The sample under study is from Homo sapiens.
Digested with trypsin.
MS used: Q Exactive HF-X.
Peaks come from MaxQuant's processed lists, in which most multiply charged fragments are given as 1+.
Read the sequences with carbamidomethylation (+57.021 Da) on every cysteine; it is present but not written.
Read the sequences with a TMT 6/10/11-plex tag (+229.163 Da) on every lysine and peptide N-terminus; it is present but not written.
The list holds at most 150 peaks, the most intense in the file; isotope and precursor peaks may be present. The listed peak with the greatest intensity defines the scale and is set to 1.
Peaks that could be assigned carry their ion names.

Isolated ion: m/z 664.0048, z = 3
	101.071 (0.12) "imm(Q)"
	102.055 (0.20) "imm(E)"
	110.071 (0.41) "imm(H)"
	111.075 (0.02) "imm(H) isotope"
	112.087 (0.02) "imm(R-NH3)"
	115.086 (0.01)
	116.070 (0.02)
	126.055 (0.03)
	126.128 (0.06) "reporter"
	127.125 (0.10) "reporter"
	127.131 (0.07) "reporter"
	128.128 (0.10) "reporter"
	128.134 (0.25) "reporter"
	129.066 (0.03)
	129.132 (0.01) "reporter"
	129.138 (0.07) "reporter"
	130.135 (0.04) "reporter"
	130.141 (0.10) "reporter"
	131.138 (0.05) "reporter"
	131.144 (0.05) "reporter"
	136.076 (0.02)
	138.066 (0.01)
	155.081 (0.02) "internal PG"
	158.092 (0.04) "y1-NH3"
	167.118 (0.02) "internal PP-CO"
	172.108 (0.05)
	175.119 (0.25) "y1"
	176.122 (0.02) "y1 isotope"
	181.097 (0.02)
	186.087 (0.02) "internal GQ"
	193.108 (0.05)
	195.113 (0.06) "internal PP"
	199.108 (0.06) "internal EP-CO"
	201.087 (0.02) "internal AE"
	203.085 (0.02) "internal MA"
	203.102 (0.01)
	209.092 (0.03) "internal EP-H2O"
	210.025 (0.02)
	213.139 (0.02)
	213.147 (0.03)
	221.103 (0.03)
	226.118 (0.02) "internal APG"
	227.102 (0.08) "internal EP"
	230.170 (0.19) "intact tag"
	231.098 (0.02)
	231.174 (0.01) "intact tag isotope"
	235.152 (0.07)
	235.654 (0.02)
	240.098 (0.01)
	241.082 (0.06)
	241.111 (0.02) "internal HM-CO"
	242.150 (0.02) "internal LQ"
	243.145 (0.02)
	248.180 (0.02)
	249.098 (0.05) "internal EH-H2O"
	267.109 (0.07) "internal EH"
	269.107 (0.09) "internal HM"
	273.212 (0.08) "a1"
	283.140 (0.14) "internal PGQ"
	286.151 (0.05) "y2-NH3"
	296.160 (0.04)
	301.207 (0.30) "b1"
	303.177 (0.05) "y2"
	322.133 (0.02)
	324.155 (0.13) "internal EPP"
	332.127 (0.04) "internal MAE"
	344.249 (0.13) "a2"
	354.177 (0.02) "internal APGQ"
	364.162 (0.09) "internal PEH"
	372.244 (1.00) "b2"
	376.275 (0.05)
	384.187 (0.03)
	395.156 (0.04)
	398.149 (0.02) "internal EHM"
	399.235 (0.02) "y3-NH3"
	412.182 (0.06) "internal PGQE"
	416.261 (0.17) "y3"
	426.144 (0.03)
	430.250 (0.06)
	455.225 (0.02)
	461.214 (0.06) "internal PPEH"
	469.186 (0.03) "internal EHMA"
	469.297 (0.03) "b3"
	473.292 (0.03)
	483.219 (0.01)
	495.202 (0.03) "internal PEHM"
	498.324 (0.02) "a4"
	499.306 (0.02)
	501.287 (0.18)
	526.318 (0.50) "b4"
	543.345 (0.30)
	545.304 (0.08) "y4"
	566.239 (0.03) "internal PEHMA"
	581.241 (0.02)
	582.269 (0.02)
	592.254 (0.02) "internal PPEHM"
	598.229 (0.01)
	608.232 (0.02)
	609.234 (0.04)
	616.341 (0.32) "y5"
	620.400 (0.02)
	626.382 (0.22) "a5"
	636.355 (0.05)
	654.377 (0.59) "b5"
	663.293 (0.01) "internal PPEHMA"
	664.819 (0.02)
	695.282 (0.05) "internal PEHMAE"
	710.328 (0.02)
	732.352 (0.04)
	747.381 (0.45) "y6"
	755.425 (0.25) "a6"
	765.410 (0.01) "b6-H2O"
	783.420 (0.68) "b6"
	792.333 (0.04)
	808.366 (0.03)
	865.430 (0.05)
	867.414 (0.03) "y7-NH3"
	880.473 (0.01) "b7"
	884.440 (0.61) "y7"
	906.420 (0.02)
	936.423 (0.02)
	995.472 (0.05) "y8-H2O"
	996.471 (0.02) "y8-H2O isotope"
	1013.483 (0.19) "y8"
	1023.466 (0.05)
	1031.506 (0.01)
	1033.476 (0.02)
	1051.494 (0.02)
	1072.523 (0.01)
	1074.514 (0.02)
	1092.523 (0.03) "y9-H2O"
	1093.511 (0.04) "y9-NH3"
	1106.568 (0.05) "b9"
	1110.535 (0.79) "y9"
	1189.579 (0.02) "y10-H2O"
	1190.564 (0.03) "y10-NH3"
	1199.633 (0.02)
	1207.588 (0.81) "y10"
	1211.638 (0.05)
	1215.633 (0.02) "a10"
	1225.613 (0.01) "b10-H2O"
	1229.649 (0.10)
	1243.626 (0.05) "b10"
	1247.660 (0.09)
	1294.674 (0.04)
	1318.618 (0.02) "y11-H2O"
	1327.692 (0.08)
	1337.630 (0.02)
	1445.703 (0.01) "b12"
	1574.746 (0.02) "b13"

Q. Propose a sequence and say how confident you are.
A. AAPGQEPPEHMAELQR (prob. 0.99)

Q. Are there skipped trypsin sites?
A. None present.

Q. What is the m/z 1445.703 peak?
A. The ion b12 accounts for m/z 1445.703: the first 12 residues (AAPGQEPPEHMA), charge 1+.